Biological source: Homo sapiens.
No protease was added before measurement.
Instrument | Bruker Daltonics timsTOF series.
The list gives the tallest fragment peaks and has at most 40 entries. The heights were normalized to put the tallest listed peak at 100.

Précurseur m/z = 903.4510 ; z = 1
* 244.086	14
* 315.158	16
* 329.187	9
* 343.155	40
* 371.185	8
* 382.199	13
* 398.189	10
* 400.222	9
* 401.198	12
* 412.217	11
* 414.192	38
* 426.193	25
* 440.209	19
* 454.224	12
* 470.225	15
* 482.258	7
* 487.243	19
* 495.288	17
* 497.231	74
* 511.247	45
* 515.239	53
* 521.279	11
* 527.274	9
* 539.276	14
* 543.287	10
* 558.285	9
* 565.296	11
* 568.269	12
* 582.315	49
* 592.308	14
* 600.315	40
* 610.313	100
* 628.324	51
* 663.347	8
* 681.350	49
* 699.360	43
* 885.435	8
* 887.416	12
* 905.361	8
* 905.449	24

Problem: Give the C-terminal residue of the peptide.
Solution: Tryptophan, symbol W.

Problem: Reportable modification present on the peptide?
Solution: No modification to report.

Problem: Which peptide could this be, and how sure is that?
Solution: DAGVATLAW (confident, 99%)

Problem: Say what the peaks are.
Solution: 244.086 (b3) | 315.158 (a4) | 343.155 (b4) | 414.192 (b5) | 487.243 (a6) | 497.231 (b6-H2O) | 515.239 (b6) | 543.287 (y5-H2O) | 610.313 (b7-H2O) | 628.324 (b7) | 681.350 (b8-H2O) | 699.360 (b8) | 885.435 (precursor-H2O)

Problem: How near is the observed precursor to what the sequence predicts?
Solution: With a calculated m/z of 903.4571, the error comes to -6.7 ppm.